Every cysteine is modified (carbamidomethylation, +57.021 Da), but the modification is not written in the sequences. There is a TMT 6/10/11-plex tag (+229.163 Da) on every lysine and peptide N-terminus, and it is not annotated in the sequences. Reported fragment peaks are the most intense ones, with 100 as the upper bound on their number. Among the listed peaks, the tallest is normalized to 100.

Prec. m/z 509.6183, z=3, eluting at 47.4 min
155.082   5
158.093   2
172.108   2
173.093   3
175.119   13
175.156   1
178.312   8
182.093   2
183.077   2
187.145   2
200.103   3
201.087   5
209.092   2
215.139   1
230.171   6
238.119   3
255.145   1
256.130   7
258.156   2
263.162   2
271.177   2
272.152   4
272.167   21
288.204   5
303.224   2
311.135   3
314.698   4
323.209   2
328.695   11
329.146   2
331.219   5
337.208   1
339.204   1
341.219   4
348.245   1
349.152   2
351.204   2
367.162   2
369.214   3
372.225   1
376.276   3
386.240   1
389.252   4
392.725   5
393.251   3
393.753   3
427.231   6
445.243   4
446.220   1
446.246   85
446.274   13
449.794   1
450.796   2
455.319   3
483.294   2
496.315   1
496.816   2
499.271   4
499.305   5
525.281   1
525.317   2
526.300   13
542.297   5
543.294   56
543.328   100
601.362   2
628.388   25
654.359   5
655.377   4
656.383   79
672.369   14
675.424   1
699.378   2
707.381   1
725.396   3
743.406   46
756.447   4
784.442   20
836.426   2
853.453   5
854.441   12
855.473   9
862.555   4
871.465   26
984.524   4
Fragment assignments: 175.119 is y1 | 288.204 is y2 | 389.252 is y3 | 446.274 is y4 | 543.328 is y5 | 272.167 is y5^2 | 672.369 is y6 | 743.406 is y7 | 871.465 is y8 | 331.219 is b1 | 446.246 is b2 | 543.294 is b3 | 656.383 is b4 | 784.442 is b5 | 855.473 is b6 | 984.524 is b7 | 158.093 is y1-NH3 | 271.177 is y2-NH3 | 372.225 is y3-NH3 | 525.317 is y5-H2O | 526.300 is y5-NH3 | 263.162 is y5-H2O^2 | 654.359 is y6-H2O | 725.396 is y7-H2O | 853.453 is y8-H2O | 854.441 is y8-NH3 | 427.231 is y8-H2O^2 | 303.224 is a1 | 628.388 is a4 | 756.447 is a5 | 155.082 is int. PG | 172.108 is int. QA-CO | 173.093 is int. AE-CO | 183.077 is int. AE-H2O | 187.145 is int. TI-CO | 200.103 is int. QA | 201.087 is int. AE | 215.139 is int. TI | 238.119 is int. PGT-H2O | 256.130 is int. PGT | 311.135 is int. QAE-H2O | 329.146 is int. QAE | 339.204 is int. PLQ | 369.214 is int. PGTI | 230.171 is tag ion
Likeliest peptide: TDPLQAEPGTIR - secure, 99%
PTMs: only the fixed ones | Elemental formula: C63[13C]4H112N17[15N]O22 | Calculated monoisotopic mass: 1525.8303 Da | Explained intensity: 85% | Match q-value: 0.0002 | Measured neutral mass: 1525.833 Da | Residues whose order the peaks leave open: none

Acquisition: Organism: Arabidopsis thaliana. Sample conditions: strain: Col-4; material: seedlings; genotype: wild type; medium: half-strength Murashige and Skoog, 1% sucrose, agar; fraction: 5. Proteins were cut into peptides with trypsin. Instrument = Orbitrap Fusion Lumos; fragmentation = HCD.